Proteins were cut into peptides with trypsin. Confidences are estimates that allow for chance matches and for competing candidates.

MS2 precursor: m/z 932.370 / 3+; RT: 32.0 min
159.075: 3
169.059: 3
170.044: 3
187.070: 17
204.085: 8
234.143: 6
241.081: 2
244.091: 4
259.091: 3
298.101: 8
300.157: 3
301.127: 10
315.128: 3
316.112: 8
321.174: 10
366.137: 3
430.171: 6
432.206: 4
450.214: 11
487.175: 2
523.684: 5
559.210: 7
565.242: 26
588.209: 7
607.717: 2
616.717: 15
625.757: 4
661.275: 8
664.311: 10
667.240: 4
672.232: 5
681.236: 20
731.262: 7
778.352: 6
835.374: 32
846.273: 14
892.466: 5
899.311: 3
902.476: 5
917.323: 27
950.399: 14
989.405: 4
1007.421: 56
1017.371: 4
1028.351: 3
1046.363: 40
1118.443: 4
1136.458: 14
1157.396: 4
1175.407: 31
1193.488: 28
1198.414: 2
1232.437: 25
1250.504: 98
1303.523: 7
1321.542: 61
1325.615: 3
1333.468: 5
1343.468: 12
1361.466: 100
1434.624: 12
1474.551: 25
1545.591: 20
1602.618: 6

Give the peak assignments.
b12	1361.466
y13	1250.504
y14	1321.542
y10	1007.421
b9	1046.363
y8	835.374
b10	1175.407
y12	1193.488
b8	917.323
y5	565.242
b11	1232.437
b13	1474.551
b14	1545.591
b12^2	681.236
int. EG	187.070
b11^2	616.717
y11	1136.458
y9	950.399
b12-H2O	1343.468
y15	1434.624
y4	450.214
b2	301.127
y6	664.311
y3	321.174
int. EEG	316.112
y14^2	661.275
int. EEG-H2O	298.101
b6	731.262
y14-H2O	1303.523
b10^2	588.209
b4	559.210
b3	430.171
y7	778.352
y2	234.143
b15	1602.618
a12	1333.468
b9^2	523.684
b12-H2O^2	672.232
b10-H2O	1157.396
y13^2	625.757
y4-H2O	432.206
y10-H2O	989.405
int. GGE	244.091
y11-H2O	1118.443
b6^2	366.137
int. EE	259.091
b8-H2O	899.311
int. EG-H2O	169.059
int. EG-CO	159.075
int. AGGE	315.128
b9-H2O	1028.351
int. EE-H2O	241.081
b11-H2O^2	607.717

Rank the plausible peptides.
YHEEGDDAEEGEIAGGEGDGNVDESSK
P(correct): 0.95
Close rivals: none

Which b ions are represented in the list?
b2, b3, b4, b6, b8, b9, b10, b11, b12, b13, b14 and b15.